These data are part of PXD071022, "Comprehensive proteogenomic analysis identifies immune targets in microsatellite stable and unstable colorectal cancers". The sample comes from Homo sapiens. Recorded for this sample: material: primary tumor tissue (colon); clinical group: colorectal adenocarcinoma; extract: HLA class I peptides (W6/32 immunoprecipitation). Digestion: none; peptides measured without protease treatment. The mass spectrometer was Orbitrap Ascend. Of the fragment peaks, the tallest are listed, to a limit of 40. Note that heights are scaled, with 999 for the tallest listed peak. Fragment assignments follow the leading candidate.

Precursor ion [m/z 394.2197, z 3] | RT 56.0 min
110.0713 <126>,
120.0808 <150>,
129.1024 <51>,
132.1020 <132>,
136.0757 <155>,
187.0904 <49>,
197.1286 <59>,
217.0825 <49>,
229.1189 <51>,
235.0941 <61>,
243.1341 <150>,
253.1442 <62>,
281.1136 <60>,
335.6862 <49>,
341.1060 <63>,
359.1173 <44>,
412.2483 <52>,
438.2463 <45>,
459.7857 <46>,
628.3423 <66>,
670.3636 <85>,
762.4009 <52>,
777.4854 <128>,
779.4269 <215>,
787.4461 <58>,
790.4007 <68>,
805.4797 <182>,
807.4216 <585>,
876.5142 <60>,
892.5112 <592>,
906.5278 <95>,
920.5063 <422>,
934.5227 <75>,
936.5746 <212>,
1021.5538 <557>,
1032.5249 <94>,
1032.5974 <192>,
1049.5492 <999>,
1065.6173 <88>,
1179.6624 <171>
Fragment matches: 132.10 (y1 +L) | 412.25 (y6^2) | 936.57 (y7 +L) | 1065.62 (y8 +E) | 670.36 (b5) | 335.69 (b5^2) | 807.42 (b6 +H) | 920.51 (b7 +L) | 1049.55 (b8 +E) | 243.13 (y2-18) | 805.48 (y6-18) | 459.79 (y7-18^2) | 790.40 (b6-17) | 1032.52 (b8-17) | 217.08 (a2) | 779.43 (a6) | 892.51 (a7) | 1021.55 (a8) | 110.07 (immonium H)
What it could be:
#1 DELRRHLEL (0.99)
Calculated mass: 1179.6360 Da | Matched intensity: 73% | Cleavages seen: 7 of 8 | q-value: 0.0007 | Protein match: N-alpha-acetyltransferase 10 (NAA10, P41227) | Protein's organism: Homo sapiens | Measured neutral mass: 1179.637 Da | Stretches of unproven order: none